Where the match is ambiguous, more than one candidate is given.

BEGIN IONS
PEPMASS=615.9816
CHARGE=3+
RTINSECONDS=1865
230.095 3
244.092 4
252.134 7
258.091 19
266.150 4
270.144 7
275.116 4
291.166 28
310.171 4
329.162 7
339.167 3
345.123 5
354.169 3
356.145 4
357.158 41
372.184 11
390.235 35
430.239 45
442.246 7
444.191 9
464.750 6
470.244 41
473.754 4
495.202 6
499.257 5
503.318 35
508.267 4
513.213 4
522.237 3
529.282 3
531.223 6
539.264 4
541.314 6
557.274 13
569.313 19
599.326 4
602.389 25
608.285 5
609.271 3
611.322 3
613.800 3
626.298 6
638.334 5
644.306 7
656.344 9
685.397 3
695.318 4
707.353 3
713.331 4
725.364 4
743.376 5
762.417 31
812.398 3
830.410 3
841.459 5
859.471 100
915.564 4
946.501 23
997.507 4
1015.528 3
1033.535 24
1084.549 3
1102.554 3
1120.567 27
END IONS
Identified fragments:
  430.239 y4
  442.246 b4
  464.750 b10(2+)
  499.257 b11-H2O(2+)
  508.267 b11(2+)
  529.282 b5
  611.322 b6-NH3
  841.459 b9
  1015.528 b11
First choice: ANKQSVGVGSSGESKPEGK (0.90)
Formula: C75H128N24O30
Intensity explained: 11%
Bonds covered: 6 of 18
Observed mass: 1844.923 Da

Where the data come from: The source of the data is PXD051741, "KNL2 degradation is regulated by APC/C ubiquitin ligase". Species of origin: Arabidopsis thaliana. Sample details: extract: IgG bead affinity purification, in-gel tryptic digest. Protease used: trypsin. Note that the instrument was maXis.